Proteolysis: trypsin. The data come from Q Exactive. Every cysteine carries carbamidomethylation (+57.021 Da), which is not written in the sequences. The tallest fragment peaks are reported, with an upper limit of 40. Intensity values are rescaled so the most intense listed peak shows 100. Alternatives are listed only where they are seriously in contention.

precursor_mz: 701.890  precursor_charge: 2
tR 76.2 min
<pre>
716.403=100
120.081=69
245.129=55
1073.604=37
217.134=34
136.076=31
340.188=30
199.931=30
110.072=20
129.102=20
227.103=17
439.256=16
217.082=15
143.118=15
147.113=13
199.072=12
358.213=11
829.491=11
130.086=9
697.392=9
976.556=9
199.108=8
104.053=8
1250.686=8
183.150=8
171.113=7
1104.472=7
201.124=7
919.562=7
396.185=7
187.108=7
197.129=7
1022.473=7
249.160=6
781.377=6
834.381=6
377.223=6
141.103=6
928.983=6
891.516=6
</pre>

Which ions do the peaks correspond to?
y1 = 147.113 | y3 = 377.223 | y6 = 716.403 | y7 = 829.491 | y8 = 976.556 | y9 = 1073.604 | b2 = 217.082 | y1-H2O = 129.102 | y1-NH3 = 130.086 | b2-H2O = 199.072 | int(PE-CO) = 199.108 | int(PF-CO) = 217.134 | int(PE) = 227.103 | int(PF) = 245.129 | int(IPE) = 340.188 | int(IPF) = 358.213 | int(PEIV) = 439.256 | int(PFIPEI) = 697.392 | immonium M = 104.053 | immonium F = 120.081

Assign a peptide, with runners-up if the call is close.
DTIPFIPEIVMK (prob. 99%)

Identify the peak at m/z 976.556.
m/z 976.556 is due to y8, that is, the last 8 residues (FIPEIVMK), charge 1+.

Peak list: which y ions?
y1, y3, y6, y7, y8 and y9.

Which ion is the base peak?
m/z 716.403 is due to y6, that is, the last 6 residues (PEIVMK), charge 1+.